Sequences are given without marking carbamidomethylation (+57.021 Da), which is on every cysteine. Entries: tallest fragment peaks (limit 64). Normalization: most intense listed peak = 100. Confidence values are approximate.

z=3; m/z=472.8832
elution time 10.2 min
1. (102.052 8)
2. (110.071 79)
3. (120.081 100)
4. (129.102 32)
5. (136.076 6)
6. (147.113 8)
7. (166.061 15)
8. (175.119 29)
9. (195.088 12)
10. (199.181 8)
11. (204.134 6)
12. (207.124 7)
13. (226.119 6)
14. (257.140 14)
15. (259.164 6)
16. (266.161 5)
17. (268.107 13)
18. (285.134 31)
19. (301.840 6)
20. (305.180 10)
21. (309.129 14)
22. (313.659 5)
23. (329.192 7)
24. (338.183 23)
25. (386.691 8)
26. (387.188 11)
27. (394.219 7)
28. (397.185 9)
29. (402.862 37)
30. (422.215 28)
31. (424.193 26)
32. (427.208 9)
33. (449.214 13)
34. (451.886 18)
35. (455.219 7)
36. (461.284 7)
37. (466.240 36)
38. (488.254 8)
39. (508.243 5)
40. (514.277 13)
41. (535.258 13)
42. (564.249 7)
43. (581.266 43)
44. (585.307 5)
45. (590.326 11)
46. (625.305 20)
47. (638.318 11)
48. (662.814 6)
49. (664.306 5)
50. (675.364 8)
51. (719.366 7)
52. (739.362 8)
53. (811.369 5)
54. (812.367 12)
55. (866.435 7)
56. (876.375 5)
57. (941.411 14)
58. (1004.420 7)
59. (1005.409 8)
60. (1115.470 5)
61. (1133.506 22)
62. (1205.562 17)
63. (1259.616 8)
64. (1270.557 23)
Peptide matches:
1. FHKEFM(ox)DQYR - secure
PTMs: oxidation on M6
Formula: C64H89N17O18S
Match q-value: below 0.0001
Precursor neutral mass: 1415.628 Da
Residues whose order the peaks leave open: F1-H2, E4-M6
Peak identities: 120.081 -> imm(F); 110.071 -> imm(H); 581.266 -> y4; 466.240 -> y3; 285.134 -> b2; 175.119 -> y1; 338.183 -> y2; 1205.562 -> y9-CH4SO; 257.140 -> a2; 449.214 -> y3-NH3; 1004.420 -> y7; 136.076 -> imm(Y); 266.161 -> internal HK; 664.306 -> y5-CH4SO; 811.369 -> y6-CH4SO
Probable second peptide in the scan: GHNIPCTSM(ox)VTGK (3+), giving 147.113 -> y1; 195.088 -> b2; 204.134 -> y2; 305.180 -> y3; 309.129 -> b3; 422.215 -> b4; 638.318 -> y6; 739.362 -> y7

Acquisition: The origin of the sample is Sordaria macrospora. Sample details: strain: R19027 (wild type); genotype: wild type; genome: PRJNA391581; material: mycelium; time: 7 days; medium: BMM liquid medium; method: trypsin digestion, pH 8. Protein digestion was performed with trypsin.